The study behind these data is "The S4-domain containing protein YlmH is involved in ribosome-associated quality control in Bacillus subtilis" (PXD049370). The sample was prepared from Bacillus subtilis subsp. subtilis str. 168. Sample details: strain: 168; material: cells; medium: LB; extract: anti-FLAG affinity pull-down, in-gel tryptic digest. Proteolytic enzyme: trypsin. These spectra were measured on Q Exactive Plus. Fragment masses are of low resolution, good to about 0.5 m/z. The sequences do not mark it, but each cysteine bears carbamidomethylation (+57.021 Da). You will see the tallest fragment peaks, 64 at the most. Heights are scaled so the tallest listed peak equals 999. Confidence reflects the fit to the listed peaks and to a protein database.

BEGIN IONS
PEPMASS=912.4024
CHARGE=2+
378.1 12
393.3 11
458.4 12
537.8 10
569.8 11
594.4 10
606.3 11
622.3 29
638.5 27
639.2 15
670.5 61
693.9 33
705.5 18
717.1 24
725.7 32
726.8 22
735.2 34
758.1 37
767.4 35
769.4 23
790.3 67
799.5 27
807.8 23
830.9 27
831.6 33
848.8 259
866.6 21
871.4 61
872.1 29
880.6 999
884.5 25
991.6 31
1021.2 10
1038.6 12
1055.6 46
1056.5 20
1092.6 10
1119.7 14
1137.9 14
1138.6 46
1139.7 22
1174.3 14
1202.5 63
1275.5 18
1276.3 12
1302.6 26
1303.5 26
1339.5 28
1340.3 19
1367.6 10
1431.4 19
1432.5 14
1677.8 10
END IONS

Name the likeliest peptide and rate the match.
1. LIEEHM(+15.99)CSSAQEM(+15.99)VK: confident, 99%

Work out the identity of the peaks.
622.3 b5+, 670.5 y11++, 769.4 b6+, 799.5 y13++, 1202.5 y10+, 1302.6 b11+, 1303.5 b11+ iso1, 1339.5 y11+

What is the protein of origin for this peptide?
Phosphoserine phosphatase RsbU (rsbU, P40399), residues 294 to 308.

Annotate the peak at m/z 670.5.
The annotation at m/z 670.5 is y11++, which stands for the last 11 residues (HMCSSAQEMVK), charge 2+.

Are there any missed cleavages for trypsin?
None were missed.